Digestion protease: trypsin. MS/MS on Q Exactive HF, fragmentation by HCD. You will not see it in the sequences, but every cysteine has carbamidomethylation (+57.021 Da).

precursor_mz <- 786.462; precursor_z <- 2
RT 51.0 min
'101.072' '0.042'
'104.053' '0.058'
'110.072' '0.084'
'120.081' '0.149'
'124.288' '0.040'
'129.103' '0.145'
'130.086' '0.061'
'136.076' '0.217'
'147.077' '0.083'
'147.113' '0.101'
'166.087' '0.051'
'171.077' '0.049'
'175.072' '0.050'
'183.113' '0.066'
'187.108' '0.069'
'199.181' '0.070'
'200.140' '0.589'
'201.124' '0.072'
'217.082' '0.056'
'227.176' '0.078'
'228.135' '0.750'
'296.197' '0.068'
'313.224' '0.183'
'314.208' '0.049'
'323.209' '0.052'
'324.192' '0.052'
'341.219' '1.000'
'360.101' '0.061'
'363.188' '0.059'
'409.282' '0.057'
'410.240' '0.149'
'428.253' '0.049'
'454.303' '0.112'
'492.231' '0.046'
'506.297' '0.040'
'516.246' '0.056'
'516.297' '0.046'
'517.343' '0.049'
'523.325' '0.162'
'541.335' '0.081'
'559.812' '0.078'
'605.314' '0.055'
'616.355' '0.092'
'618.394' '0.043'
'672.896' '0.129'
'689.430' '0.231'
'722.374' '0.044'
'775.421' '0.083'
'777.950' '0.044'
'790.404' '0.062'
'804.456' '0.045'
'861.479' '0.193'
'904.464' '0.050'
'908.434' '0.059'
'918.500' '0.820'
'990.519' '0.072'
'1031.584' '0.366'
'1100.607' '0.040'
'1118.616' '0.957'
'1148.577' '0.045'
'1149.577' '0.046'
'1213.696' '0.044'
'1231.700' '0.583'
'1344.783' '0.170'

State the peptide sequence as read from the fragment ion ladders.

The precursor appears at m/z 786.462 with charge 2+; its neutral mass is 1570.909 Da.

y series read C-terminus first; origin at water plus a proton (19.018):
y1 147.113: +128.095 = K
y? 517.343: +370.230 = unidentified residues
y? 618.394: +101.051 = T
y? 689.430: +71.036 = A
y? 804.456: +115.026 = D
y? 861.479: +57.023 = G
y? 918.500: +57.021 = G
y? 1031.584: +113.084 = L/I
y? 1118.616: +87.032 = S
y? 1231.700: +113.084 = L/I
y? 1344.783: +113.083 = L/I
The last y ion falls 227.13 short of MH+, which corresponds to a gap, perhaps A + R, or L/I + N, or Q + V

The b series is read from the N-terminus and starts from a proton (1.007):
b2 228.135: +227.128 = a gap, perhaps A + R, or L/I + N, or Q + V
b3 341.219: +113.084 = L/I
b4 454.303: +113.084 = L/I
b5 541.335: +87.032 = S

Partial sequence: [gap 227.128]LLSLGGDAT[gap 370.230]K. L is written for L/I.

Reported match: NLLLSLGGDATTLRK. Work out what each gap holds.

Gap 227.128 -> NL (227.127)
Gap 370.230 -> TLR (370.233)
Peptide mass: 1570.904 Da (calculated).

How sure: 99%
Annotated peaks: 129.103 y1-H2O | 130.086 y1-NH3 | 147.113 y1 | 183.113 int. LS-H2O | 199.181 int. LL-CO | 200.140 a2 | 201.124 int. LS | 227.176 int. LL | 228.135 b2 | 296.197 int. LLS-H2O | 313.224 a3 | 314.208 int. LLS | 323.209 b3-H2O | 324.192 b3-NH3 | 341.219 b3 | 454.303 b4 | 516.297 y10(2+) | 517.343 y4 | 523.325 b5-H2O | 541.335 b5 | 559.812 y11(2+) | 616.355 y12(2+) | 618.394 y5 | 672.896 y13(2+) | 689.430 y6 | 777.950 p-NH3(2+) | 804.456 y7 | 861.479 y8 | 918.500 y9 | 1031.584 y10 | 1100.607 y11-H2O | 1118.616 y11 | 1213.696 y12-H2O | 1231.700 y12 | 1344.783 y13